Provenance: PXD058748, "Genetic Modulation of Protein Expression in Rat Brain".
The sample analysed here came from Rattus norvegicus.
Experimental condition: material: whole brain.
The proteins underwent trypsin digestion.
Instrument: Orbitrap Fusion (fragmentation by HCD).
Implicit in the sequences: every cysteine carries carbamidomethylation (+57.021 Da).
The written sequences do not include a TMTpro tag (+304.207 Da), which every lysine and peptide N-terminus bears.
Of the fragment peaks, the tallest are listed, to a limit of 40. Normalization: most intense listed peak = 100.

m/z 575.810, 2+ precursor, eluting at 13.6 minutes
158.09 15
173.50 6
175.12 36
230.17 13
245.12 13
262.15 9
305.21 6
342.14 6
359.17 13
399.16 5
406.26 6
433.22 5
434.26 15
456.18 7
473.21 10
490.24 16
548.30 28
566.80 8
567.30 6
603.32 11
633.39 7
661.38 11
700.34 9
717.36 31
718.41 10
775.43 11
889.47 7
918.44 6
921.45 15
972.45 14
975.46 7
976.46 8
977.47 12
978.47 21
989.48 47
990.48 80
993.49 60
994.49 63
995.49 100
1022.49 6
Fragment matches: 158.09 = y1-17; 175.12 = y1; 245.12 = y2-17; 262.15 = y2; 305.21 = cleaved tag; 359.17 = y3-17; 406.26 = a1; 433.22 = y4; 434.26 = b1; 473.21 = y5-17; 490.24 = y5; 548.30 = b2; 566.80 = prec-18^2+; 567.30 = prec-17^2+; 603.32 = y6; 633.39 = a3; 661.38 = b3; 700.34 = y7-17; 717.36 = y7; 718.41 = b4; 775.43 = b5; 889.47 = b6
Putative peptide: ENLGGNSR
ID confidence: almost certain
Mods: only the fixed ones
Formula: C40[13C]7H80N14[15N]2O17
Calculated mass: 1149.6063 Da
Explained intensity: 37%
Backbone bonds with an ion: 7 of 7
Precursor neutral mass: 1149.605 Da